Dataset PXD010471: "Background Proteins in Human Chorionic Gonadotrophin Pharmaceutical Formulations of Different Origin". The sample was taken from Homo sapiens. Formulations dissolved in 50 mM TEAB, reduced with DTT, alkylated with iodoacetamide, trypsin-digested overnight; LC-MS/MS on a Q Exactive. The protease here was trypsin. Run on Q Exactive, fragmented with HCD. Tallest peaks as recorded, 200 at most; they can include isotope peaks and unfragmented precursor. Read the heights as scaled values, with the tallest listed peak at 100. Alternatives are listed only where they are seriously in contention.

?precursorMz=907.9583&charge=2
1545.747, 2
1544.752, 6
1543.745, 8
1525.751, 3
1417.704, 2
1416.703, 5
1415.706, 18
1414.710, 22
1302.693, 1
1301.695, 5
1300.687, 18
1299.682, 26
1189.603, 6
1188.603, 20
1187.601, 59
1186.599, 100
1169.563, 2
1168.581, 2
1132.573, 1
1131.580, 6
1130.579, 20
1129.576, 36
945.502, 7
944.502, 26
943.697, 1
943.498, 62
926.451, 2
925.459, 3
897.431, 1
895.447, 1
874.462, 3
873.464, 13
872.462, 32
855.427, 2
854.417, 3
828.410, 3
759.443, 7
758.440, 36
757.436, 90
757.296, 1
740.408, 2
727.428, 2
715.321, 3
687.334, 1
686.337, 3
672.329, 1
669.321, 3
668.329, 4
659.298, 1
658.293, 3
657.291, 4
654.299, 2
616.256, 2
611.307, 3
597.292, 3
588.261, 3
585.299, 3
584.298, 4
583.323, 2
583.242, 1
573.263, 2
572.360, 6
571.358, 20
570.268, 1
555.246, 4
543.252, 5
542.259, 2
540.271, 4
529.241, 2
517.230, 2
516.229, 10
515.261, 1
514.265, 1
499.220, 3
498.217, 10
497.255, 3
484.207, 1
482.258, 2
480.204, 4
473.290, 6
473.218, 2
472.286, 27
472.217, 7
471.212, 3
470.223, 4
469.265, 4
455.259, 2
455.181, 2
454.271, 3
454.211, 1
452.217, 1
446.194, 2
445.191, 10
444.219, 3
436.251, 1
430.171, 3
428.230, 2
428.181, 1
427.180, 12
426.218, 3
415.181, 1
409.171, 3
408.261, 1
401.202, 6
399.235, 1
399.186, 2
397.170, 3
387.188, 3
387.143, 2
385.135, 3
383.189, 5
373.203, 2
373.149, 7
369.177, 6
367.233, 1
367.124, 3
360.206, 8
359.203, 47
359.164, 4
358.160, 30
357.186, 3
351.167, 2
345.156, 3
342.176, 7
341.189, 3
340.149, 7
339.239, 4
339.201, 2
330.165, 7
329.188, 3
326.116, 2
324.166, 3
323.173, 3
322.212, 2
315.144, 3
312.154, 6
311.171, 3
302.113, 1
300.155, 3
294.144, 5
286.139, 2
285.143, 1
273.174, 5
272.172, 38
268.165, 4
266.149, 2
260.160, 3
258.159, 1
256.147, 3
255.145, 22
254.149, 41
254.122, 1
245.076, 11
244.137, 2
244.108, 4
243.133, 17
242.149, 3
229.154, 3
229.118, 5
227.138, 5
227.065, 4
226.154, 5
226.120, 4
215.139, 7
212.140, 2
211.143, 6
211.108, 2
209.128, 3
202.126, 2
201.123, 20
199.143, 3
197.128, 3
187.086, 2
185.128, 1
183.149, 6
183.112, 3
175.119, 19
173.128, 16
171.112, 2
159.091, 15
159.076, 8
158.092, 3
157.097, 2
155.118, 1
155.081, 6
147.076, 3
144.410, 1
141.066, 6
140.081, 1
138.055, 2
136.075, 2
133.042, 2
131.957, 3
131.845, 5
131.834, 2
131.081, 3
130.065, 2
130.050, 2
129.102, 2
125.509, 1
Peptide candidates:
1) ASLEDLGWADWVLSPR | 99%
Chemical formula: C83H123N21O25 | Theoretical neutral mass: 1813.8999 Da | Precursor mass error: +1.2 ppm | Explained intensity: 80% | Bonds covered: 13 of 15 | Source protein: Growth/differentiation factor 15 (GDF15, Q99988) | Position in protein: 218-233 | Precursor neutral mass: 1813.902 Da | Residues the ladder does not order: A1-S2, L3-E4
What each peak is: 131.081 = a2; 141.066 = b2-H2O; 158.092 = y1-NH3; 159.076 = b2; 159.091 = imm. W; 171.112 = int. LG; 173.128 = int. SL-CO; 175.119 = y1; 183.112 = int. SL-H2O; 201.123 = int. SL; 202.126 = int. SL iso1; 215.139 = int. LE-CO; 227.065 = int. ED-H2O; 229.118 = int. DL; 243.133 = int. LE; 244.108 = int. GW; 244.137 = int. LE iso1; 245.076 = int. ED; 254.149 = b3-H2O; 255.145 = y2-NH3; 256.147 = y2-NH3 iso1; 272.172 = y2; 273.174 = y2 iso1; 286.139 = int. DLG; 302.113 = int. DW; 312.154 = int. SLE-H2O; 315.144 = int. GWA; 330.165 = int. SLE; 340.149 = int. LED-H2O; 341.189 = y3-H2O; 342.176 = y3-NH3; 358.160 = int. LED; 359.164 = int. LED iso1; 359.203 = y3; 360.206 = y3 iso1; 373.149 = int. WAD; 383.189 = b4-H2O; 399.235 = int. WVL; 401.202 = b4; 415.181 = int. EDLG; 428.230 = int. LGWA; 430.171 = int. GWAD; 445.191 = int. SLED; 446.194 = int. SLED iso1; 455.259 = y4-NH3; 472.217 = int. DLGW; 472.286 = y4; 473.218 = int. DLGW iso1; 473.290 = y4 iso1; 498.217 = b5-H2O; 499.220 = b5-H2O iso1; 514.265 = int. DWVL; 516.229 = b5; 517.230 = b5 iso1; 571.358 = y5; 572.360 = y5 iso1; 611.307 = b6-H2O; 668.329 = b7-H2O; 686.337 = b7; 687.334 = b7 iso1; 740.408 = y6-NH3; 757.436 = y6; 758.440 = y6 iso1; 759.443 = y6 iso2; 872.462 = y7; 873.464 = y7 iso1; 874.462 = y7 iso2; 943.498 = y8; 944.502 = y8 iso1; 945.502 = y8 iso2; 1129.576 = y9; 1130.579 = y9 iso1; 1131.580 = y9 iso2; 1168.581 = y10-H2O; 1169.563 = y10-NH3; 1186.599 = y10; 1187.601 = y10 iso1; 1188.603 = y10 iso2; 1189.603 = y10 iso3; 1299.682 = y11; 1300.687 = y11 iso1; 1301.695 = y11 iso2; 1302.693 = y11 iso3; 1414.710 = y12; 1415.706 = y12 iso1; 1416.703 = y12 iso2; 1417.704 = y12 iso3; 1543.745 = b14; 1544.752 = b14 iso1; 1545.747 = b14 iso2